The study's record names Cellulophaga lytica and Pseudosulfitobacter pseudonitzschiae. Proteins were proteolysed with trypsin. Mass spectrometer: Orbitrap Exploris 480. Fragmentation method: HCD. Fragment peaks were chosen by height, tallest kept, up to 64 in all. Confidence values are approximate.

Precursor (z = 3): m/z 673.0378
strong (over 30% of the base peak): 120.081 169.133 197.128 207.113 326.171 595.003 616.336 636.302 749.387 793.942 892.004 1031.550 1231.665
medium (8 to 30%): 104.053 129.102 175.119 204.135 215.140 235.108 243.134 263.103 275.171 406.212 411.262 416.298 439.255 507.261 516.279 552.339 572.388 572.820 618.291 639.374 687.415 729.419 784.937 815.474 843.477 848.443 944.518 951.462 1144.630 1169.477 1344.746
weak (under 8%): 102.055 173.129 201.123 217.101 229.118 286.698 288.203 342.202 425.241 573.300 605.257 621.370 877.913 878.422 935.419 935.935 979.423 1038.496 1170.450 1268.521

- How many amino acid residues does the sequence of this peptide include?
  18 amino acid residues.

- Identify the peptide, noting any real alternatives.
  SFPVEILSLSEQDGVKLR - firm, 99%

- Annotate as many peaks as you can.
  y1 = 175.119, y2 = 288.203, y3 = 416.298, y5 = 572.388, y5++ = 286.698, y6 = 687.415, y7 = 815.474, y8 = 944.518, y9 = 1031.550, y9++ = 516.279, y10 = 1144.630, y10++ = 572.820, y11 = 1231.665, y11++ = 616.336, y12 = 1344.746, y13++ = 729.419, y14++ = 793.942, y15++ = 843.477, y16++ = 892.004, y16+++ = 595.003, b2 = 235.108, y14-H2O++ = 784.937, a2 = 207.113, int(PV-CO) = 169.133, int(LS-CO) = 173.129, int(PV) = 197.128, int(LS) = 201.123, int(EI-CO) = 215.140, int(VE) = 229.118, int(EI) = 243.134, int(PVE) = 326.171, int(VEI) = 342.202, int(PVEI) = 439.255, int(PVEIL) = 552.339, int(PVEILS) = 639.374, imm. E = 102.055, imm. F = 120.081